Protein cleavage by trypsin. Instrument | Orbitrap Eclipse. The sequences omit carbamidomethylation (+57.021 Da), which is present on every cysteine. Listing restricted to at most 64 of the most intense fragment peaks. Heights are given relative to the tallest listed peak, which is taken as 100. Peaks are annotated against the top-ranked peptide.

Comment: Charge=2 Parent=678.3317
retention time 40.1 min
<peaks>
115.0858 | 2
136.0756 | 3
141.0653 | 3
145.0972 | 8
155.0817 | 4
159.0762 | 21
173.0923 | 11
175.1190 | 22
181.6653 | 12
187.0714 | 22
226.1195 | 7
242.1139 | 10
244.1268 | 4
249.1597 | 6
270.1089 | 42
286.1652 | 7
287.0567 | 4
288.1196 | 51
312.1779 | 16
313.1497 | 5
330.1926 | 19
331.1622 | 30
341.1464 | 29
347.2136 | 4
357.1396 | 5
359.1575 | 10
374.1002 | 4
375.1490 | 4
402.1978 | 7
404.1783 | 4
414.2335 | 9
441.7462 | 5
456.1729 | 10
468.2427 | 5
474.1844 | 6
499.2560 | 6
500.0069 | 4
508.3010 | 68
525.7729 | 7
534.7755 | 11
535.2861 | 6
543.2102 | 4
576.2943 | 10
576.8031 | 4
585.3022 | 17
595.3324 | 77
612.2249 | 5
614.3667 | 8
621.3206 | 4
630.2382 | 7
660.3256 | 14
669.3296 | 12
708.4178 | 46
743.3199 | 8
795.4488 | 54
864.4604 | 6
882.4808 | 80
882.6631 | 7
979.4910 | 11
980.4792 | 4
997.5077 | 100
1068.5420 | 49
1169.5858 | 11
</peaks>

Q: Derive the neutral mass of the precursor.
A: 1354.649 Da. Working: subtract the proton mass 1.00728 from the m/z, then multiply by 2.

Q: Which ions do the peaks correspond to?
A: 175.1190 is y1; 312.1779 is y2; 508.3010 is y4; 595.3324 is y5; 708.4178 is y6; 795.4488 is y7; 882.4808 is y8; 441.7462 is y8++; 997.5077 is y9; 499.2560 is y9++; 1068.5420 is y10; 534.7755 is y10++; 1169.5858 is y11; 585.3022 is y11++; 187.0714 is b2; 288.1196 is b3; 359.1575 is b4; 474.1844 is b5; 864.4604 is y8-H2O; 979.4910 is y9-H2O; 980.4792 is y9-NH3; 525.7729 is y10-H2O++; 576.2943 is y11-H2O++; 270.1089 is b3-H2O; 341.1464 is b4-H2O; 456.1729 is b5-H2O; 543.2102 is b6-H2O; 630.2382 is b7-H2O; 743.3199 is b8-H2O; 159.0762 is a2; 331.1622 is a4; 669.3296 is precursor-H2O++; 145.0972 is int AT-CO; 155.0817 is int AT-H2O; 173.0923 is int AT; 375.1490 is int TADS

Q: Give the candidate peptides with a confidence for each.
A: {"DATADSSLSPVHR": 0.99}

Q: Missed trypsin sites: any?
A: It has none.

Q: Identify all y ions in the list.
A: y1, y2, y4, y5, y6, y7, y8, y9, y10 and y11.

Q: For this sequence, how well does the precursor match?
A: theoretical_mz=678.3311; error=+0.8 ppm.